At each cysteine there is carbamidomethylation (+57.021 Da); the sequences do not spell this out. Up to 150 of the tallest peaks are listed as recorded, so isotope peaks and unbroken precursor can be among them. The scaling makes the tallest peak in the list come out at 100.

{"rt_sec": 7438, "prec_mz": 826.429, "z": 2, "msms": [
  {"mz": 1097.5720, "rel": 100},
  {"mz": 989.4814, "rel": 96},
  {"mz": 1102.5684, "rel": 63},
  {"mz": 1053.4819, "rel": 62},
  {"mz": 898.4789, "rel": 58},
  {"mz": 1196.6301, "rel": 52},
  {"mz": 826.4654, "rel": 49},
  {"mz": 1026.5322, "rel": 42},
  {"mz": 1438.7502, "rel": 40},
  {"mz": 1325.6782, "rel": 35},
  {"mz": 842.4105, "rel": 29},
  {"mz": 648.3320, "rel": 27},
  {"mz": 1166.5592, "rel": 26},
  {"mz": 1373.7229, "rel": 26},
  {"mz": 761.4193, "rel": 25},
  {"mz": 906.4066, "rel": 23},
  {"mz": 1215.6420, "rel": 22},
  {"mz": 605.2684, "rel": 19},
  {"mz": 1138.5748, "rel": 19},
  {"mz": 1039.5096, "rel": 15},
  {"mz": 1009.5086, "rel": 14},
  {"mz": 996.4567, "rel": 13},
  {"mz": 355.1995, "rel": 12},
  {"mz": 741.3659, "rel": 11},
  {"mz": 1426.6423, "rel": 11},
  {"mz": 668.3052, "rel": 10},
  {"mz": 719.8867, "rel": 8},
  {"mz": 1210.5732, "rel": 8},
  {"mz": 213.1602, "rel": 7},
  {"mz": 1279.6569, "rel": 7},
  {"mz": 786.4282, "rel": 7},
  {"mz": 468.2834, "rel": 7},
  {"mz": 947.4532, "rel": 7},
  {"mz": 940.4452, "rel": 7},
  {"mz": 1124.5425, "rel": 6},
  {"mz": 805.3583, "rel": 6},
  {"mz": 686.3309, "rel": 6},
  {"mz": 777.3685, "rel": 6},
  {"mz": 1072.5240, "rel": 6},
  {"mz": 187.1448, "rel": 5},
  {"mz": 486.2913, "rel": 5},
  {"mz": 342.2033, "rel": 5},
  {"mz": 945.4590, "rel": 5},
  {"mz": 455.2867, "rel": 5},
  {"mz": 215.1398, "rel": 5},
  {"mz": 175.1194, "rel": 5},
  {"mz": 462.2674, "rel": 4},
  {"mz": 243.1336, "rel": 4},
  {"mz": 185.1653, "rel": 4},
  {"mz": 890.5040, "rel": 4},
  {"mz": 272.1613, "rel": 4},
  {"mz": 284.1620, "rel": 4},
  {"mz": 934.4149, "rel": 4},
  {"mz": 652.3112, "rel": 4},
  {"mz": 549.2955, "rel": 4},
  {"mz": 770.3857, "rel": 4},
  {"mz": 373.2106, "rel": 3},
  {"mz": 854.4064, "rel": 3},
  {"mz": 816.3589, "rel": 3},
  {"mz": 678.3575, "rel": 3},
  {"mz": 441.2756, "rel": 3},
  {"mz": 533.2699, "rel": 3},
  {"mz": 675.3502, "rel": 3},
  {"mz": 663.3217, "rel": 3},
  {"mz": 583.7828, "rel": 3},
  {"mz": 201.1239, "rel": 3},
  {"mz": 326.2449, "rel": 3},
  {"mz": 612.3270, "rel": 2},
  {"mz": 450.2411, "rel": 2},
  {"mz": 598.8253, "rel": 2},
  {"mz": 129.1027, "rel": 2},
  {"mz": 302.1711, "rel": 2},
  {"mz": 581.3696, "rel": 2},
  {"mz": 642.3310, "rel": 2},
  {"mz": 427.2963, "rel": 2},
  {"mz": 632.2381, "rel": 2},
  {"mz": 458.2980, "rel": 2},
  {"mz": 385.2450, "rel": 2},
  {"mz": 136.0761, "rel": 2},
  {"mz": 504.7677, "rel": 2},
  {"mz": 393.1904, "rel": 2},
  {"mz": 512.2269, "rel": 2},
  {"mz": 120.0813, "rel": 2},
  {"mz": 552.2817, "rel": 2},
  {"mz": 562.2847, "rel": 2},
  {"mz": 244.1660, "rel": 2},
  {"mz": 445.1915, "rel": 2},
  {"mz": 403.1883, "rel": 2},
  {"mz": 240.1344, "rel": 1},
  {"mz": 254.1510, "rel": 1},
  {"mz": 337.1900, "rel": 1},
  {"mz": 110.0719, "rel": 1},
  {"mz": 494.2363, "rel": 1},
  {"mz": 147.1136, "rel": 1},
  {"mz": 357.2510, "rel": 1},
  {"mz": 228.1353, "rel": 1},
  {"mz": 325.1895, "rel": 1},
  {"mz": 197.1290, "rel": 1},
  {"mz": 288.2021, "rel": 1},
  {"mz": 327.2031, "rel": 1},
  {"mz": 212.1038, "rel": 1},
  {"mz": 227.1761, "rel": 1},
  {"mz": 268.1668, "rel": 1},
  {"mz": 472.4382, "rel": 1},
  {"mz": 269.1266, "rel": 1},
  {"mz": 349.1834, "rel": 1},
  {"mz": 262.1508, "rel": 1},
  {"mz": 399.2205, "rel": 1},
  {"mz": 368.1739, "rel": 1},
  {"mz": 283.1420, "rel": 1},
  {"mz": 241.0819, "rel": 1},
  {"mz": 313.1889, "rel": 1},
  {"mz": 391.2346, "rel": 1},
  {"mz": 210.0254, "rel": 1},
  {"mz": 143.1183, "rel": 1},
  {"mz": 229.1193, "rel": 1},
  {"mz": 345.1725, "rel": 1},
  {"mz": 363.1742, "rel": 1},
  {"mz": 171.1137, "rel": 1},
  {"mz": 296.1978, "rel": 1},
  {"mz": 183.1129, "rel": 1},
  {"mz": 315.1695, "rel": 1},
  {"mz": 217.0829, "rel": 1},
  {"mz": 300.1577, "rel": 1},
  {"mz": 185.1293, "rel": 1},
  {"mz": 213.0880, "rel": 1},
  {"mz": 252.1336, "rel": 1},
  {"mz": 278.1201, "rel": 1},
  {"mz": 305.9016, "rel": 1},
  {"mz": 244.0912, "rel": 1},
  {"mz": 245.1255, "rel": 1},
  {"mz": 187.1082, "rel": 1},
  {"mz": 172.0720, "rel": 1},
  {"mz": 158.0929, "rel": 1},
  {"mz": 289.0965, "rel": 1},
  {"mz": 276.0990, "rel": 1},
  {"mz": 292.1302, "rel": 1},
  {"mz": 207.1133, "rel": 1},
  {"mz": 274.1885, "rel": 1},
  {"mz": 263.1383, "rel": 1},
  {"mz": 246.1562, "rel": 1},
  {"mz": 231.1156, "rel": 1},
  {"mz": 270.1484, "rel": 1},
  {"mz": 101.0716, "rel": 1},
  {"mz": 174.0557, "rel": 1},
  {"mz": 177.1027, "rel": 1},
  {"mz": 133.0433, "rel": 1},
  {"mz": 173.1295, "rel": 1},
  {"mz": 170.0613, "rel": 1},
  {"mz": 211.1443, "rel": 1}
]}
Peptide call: TLSALIFTHAM[+15.9949]TSSR
Assignment confidence: 0.99
Could also be: nothing close
Molecular formula: C71H118N20O23S | Calculated mass: 1650.8399 Da | Cleavages seen: 11 of 14 | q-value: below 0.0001 | Protein match: RAP domain-containing protein (BN1205_031130, B9QN87) | Position in protein: 782-796 | Organism: Toxoplasma gondii | Observed mass: 1650.843 Da | Order not shown by the fragments: T1-L2, A10-T12
Fragment ions: imm H = 110.0719; imm F = 120.0813; y(1)-NH3 = 158.0929; y(1) = 175.1194; a(2) = 187.1448; b(2)-H2O = 197.1290; b(2) = 215.1398; y(2)-NH3 = 245.1255; y(2) = 262.1508; b(3)-H2O = 284.1620; b(3) = 302.1711; y(3) = 349.1834; b(4)-H2O = 355.1995; b(4) = 373.2106; y(7)++ = 403.1883; y(8)-NH3++ = 445.1915; a(5) = 458.2980; b(5)-H2O = 468.2834; b(5) = 486.2913; y(5)-CH4SO = 533.2699; b(6)-H2O = 581.3696; y(10)++ = 583.7828; y(6) = 668.3052; y(7)-CH4SO = 741.3659; y(7) = 805.3583; y(8)-CH4SO = 842.4105; y(8) = 906.4066; y(9)-CH4SO = 989.4814; y(9) = 1053.4819; y(10)-CH4SO = 1102.5684; y(10) = 1166.5592; y(11) = 1279.6569; y(13)-CH4SO = 1373.7229
Probable second peptide in the scan: LVLEVAQHLGESTVR (2+, m/z 825.97): b(2) = 213.1602; y(2) = 274.1885; b(3) = 326.2449; b(4) = 455.2867; y(4) = 462.2674; y(6) = 648.3320; y(7) = 761.4193; y(8) = 898.4789; y(9) = 1026.5322; y(10) = 1097.5720; y(12) = 1325.6782

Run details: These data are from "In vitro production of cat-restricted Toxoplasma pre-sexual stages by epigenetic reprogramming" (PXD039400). Organisms in this study: Homo sapiens and Toxoplasma gondii RH. Experimental condition: strain: RH AP2XII-1 mAID / AP2XI-2 mAID; material: infected human foreskin fibroblast cells; genotype: AP2XII-1 and AP2XI-2 conditional double knockdown (auxin-inducible degron); treatment: indole-3-acetic acid (AP2 depletion); time: 48 h; medium: DMEM with 10% fetal bovine serum. The sample was digested using trypsin. Run on Q Exactive HF.